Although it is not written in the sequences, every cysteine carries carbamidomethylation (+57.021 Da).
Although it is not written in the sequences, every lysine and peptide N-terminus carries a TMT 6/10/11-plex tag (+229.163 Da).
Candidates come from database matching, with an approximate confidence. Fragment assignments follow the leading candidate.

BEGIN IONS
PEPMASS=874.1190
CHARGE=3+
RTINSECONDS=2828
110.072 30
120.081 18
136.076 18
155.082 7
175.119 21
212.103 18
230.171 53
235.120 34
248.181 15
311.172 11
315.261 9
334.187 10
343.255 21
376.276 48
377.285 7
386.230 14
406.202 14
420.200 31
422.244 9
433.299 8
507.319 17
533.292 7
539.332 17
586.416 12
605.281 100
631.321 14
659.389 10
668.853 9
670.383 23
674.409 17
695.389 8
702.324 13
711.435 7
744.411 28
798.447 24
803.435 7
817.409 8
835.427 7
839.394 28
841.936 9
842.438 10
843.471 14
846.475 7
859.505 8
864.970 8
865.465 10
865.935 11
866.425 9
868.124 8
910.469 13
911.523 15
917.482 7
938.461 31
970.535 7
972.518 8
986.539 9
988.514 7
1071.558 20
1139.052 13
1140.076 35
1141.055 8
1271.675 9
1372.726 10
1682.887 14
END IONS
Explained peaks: 376.28 y1 +K | 507.32 y2 +M | 670.38 y3 +Y | 798.45 y4 +Q | 911.52 y5 +L | 1071.56 y6 +C | 1271.68 y8 +SL | 1372.73 y9 +T | 1682.89 y12 +PNV | 841.94 y12++ | 605.28 b3 +EMD | 702.32 b4 +P | 839.39 b5 +H | 420.20 b5++ | 938.46 b6 +V | 910.47 a6 | 868.12 prec-H2O+++ | 212.10 internal PN | 235.12 internal PH | 311.17 internal VPN | 334.19 internal PHV | 110.07 immonium H | 136.08 immonium Y | 230.17 tag ion | 842.44 y12++ M+1
Candidate: EMDPHVPNVTSLCLQYMK
Posterior probability: 99%
Modifications: only the fixed ones
Error: +3.3 ppm
Intensity explained: 57%
Backbone bonds with an ion: 12 of 17
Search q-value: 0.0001
Protein's organism: Rattus norvegicus
Observed mass: 2619.335 Da
Probable second peptide in the scan: SGDAAIVEM[Oxidation]VPGKPMCVESFSQYPPLGR [z=4] - 175.12 y1 | 539.33 y5 | 744.41 b6 | 917.48 y8 | 972.52 b8

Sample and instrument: The biological material was derived from Rattus norvegicus. Digestion was done with trypsin. Fragmentation by HCD; spectra measured on Q Exactive HF.